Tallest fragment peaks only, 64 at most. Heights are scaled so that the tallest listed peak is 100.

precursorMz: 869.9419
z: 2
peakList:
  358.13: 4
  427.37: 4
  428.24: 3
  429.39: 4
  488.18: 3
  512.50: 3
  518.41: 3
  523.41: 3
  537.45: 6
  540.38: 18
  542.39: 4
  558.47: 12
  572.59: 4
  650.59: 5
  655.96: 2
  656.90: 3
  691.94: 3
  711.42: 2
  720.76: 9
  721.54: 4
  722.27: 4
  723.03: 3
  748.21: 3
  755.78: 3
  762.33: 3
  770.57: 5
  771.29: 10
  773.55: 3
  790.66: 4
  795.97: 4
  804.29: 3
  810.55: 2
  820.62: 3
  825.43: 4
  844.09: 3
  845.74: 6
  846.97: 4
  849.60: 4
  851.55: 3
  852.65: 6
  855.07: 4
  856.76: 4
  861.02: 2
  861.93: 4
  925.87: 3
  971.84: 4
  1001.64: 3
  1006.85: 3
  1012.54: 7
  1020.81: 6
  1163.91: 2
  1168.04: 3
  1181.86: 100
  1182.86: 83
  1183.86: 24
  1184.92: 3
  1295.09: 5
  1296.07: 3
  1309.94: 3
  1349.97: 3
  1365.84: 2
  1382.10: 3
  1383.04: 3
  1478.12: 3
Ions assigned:
- y(4), 537.45
- y(5) +L, 650.59
- y(10), 1181.86
- b(5), 558.47
- b(12), 1349.97
- b(13) +Q, 1478.12
- y(10)-H2O, 1163.91
- b(4)-H2O, 427.37
- b(5)-H2O, 540.38
- b(9)-NH3, 1001.64
- y(10)+i, 1182.86
Call: NDQSIPLSYALFQSR (99%)
Mods: none
Formula: C77H119N21O25
Monoisotopic mass: 1737.8686 Da
Mass error: +0.4 ppm
Backbone bonds with an ion: 5 of 14
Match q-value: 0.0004
Source protein: Glucan endo-1,3-beta-D-glucosidase (SELMODRAFT_233178, D8S5L2)
Residues: 200-214
Organism: Selaginella moellendorffii
Precursor neutral mass: 1737.869 Da
Residues the ladder does not order: N1-I5, P6-A10, S14-R15

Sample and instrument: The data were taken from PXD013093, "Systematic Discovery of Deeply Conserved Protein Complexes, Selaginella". The biological source of the sample is Selaginella moellendorffii. Recorded for this sample: run type: fraction series; material: green tissue; extract: native protein extract, size exclusion chromatography; fraction: SEC fraction 33. Proteolytic enzyme: trypsin. Spectrometer: Orbitrap Fusion Lumos. Fragment m/z values are accurate only to about 0.5.